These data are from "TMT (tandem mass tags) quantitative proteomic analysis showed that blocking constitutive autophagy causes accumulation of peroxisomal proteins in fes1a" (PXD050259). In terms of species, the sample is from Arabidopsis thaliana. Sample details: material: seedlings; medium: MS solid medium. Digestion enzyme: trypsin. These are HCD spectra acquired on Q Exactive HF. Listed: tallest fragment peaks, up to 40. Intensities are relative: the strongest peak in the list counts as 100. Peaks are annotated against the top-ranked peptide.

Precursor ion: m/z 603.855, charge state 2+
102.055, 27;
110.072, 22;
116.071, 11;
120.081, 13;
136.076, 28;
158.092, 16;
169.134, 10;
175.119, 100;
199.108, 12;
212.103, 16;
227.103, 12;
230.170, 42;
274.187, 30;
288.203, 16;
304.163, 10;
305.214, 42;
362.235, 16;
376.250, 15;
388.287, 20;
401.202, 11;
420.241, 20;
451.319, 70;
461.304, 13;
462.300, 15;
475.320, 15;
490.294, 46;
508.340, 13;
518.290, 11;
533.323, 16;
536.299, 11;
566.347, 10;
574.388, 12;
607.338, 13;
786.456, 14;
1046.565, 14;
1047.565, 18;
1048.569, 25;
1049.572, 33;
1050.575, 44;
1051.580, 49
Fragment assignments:
ion	m/z
y(1)+ +R	175.119
y(2)+ +V	274.187
b(1)+ +[+304.2071]-G	362.235
b(2)+ +L	475.320
b(3)+ +V	574.388
y(1)-NH3+	158.092
imm. E	102.055
whole tag	305.214
Likeliest peptide: [+304.2071]-GLVTEEVR
Probability: 98%
Alternative assignments: none found
Elemental formula: C46[13C]7H92N12[15N]2O17 | Matched intensity: 28% | Cleavages seen: 5 of 7 | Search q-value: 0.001